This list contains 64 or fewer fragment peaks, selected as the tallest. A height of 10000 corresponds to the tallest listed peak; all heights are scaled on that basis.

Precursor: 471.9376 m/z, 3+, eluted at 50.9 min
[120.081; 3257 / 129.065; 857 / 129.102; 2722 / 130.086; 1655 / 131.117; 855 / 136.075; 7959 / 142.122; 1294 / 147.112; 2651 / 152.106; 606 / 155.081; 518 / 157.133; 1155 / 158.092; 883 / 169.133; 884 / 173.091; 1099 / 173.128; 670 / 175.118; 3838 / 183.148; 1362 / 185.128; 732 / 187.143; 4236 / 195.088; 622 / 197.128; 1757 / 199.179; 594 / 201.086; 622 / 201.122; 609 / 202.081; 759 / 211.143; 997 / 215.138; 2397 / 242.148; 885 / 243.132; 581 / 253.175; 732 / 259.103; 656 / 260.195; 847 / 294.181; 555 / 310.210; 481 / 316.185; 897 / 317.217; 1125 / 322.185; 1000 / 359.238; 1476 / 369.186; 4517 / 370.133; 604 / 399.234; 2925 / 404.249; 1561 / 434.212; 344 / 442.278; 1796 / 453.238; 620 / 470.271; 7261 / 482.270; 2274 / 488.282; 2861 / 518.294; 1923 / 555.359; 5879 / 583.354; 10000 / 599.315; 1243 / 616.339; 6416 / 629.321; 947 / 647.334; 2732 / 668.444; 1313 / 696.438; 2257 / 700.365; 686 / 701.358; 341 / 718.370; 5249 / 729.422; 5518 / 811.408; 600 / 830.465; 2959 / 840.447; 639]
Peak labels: 147.112 y1 +K, 260.195 y2 +L, 317.217 y3 +G, 404.249 y4 +S, 518.294 y5 +N, 647.334 y6 +E, 718.370 y7 +A, 399.234 b3 +RLE, 470.271 b4 +A, 583.354 b5 +L, 696.438 b6 +L, 129.102 y1-H2O, 130.086 y1-NH3, 629.321 y6-H2O, 700.365 y7-H2O, 442.278 a4, 555.359 a5, 668.444 a6, 259.103 int NSG
Hits: {"RLEALLAENSGLK": "99%"}
Modified residues: none; Protein match: Cyclic AMP-dependent transcription factor ATF-6 beta (Atf6b, O35451); Position in protein: 374-386; Organism: Mus musculus

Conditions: Sample source (organism): Mus musculus. Conditions of this sample: material: male germ cells; fraction: fraction 3. Protease for the digest: trypsin. Mass spectrometer Q Exactive HF, fragmentation HCD.